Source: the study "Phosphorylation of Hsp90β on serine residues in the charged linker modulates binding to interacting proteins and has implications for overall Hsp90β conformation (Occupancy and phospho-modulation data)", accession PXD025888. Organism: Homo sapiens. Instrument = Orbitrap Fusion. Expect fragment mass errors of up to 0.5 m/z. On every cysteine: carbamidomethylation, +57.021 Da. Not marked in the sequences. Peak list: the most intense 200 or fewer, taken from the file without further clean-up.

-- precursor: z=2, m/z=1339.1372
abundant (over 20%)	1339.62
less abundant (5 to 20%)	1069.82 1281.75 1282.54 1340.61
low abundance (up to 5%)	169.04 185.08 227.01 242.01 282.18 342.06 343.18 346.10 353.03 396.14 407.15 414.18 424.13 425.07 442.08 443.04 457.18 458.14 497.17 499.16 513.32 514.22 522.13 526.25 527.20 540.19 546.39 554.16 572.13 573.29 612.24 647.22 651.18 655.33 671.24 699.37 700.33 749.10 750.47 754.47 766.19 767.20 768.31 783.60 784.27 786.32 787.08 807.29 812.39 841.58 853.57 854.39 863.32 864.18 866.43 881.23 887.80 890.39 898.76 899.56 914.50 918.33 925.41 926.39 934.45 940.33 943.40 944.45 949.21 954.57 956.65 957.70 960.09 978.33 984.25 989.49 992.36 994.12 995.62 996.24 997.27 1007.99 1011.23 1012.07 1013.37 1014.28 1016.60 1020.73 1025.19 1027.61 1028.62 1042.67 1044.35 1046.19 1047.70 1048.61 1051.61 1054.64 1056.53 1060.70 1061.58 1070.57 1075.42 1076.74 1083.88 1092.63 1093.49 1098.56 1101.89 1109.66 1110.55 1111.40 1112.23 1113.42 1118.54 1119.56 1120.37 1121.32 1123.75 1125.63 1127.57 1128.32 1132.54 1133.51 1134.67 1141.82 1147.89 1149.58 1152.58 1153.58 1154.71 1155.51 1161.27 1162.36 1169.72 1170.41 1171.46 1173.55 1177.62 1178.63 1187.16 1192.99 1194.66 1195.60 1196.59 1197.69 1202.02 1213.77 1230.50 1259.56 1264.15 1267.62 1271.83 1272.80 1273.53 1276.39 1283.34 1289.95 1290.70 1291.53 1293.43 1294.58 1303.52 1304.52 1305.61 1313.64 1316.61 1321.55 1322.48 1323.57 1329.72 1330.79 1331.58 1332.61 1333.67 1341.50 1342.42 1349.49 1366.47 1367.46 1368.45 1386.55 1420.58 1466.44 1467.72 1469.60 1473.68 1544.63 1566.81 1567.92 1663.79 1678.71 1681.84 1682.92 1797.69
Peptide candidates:
- QES[+79.9663]DPEDDDVK[+8.0142]K[+8.0142]PALQSSVVATSK[+8.0142] (confidence 0.99)
Explained intensity: 14%; Bonds covered: 17 of 23; Source protein: Pinin (PNN, Q9H307); Protein positions: 98-121; Stretches of unproven order: Q1-D4, P5-E6, V10-K11, S23-K24
Fragment matches: 1069.82 = y20++ | 1195.60 = y12 | 1196.59 = y12 iso1 | 1331.58 = y13 | 1060.70 = y20-H2O++ | 414.18 = y4 | 513.32 = y5 | 898.76 = y17++ | 522.13 = b4-H2O | 1566.81 = y15 | 1567.92 = y15 iso1 | 1177.62 = y12-H2O | 343.18 = y3 | 786.32 = y8 | 1332.61 = y13 iso1 | 1112.23 = b10-H3PO4 | 242.01 = y2 | 1681.84 = y16 | 699.37 = y7 | 1027.61 = y10 | 442.08 = b4-H3PO4 | 914.50 = y9 | 996.24 = b8 | 766.19 = b6 | 1098.56 = y11 | 514.22 = y5 iso1 | 864.18 = b7-NH3 | 1013.37 = b9-H3PO4 | 1028.62 = y10 iso1 | 1682.92 = y16 iso1 | 1178.63 = y12-H2O iso1 | 881.23 = b7 | 612.24 = y6 | 1113.42 = b10-H3PO4 iso1 | 540.19 = b4 | 749.10 = b6-NH3